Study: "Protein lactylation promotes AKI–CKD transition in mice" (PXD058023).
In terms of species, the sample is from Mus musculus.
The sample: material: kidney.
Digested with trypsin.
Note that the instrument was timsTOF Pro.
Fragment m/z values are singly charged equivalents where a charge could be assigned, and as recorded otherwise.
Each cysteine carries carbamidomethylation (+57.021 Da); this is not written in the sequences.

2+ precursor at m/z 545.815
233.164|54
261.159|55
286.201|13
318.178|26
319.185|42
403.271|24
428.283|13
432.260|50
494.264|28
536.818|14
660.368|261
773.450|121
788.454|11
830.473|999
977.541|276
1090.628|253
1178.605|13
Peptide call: LFGLDIK[+72.0211]GR
Assignment confidence: 75%
Fragment ions:
m/z 432.260: y3
m/z 660.368: y5
m/z 773.450: y6
m/z 830.473: y7
m/z 977.541: y8
m/z 261.159: b2
m/z 318.178: b3
m/z 233.164: a2
m/z 1090.628: precursor